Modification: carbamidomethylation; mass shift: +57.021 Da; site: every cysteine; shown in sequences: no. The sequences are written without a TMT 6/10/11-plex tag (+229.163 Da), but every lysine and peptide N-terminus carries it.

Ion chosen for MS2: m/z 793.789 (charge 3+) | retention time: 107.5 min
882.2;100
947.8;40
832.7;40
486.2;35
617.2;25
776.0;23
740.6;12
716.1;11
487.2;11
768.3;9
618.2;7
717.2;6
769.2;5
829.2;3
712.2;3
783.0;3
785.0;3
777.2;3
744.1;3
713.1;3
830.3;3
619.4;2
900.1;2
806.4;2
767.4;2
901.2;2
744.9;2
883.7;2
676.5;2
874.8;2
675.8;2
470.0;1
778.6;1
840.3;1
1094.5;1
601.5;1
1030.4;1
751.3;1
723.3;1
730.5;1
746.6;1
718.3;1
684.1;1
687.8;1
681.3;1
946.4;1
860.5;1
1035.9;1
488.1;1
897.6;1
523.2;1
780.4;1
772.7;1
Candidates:
1. IAQLLPQEDLEALVMPTLR 90%
Formula: C104[13C]4H184N25[15N]O31S
Calculated mass: 2378.3446 Da
Intensity explained: 84%
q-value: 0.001
Protein match: Serine/threonine-protein phosphatase 2A 65 kDa regulatory subunit A alpha isoform (Ppp2r1a, Q76MZ3)
Organism: Mus musculus
Neutral mass: 2378.345 Da
Specificity: one end was not made by the enzyme
Ions assigned:
mz,ion
486.2,y4
617.2,y5 +M
716.1,y6 +V
829.2,y7 +L
768.3,b5
740.6,b11^2
776.0,b12^2 +A
832.7,b13^2 +L
882.2,b14^2 +V
947.8,b15^2 +M
487.2,y4 13C
618.2,y5 13C
717.2,y6 13C
769.2,b5 13C

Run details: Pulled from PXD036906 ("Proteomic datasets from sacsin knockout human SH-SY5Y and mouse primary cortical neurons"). The sample under study is from Mus musculus. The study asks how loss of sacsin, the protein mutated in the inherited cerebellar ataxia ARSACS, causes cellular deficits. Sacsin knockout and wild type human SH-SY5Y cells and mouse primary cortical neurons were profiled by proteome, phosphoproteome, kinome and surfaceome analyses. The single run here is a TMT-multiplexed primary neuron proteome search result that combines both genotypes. Enzyme: trypsin. The spectra were recorded with CID fragmentation. Fragment tolerance: 0.5 m/z.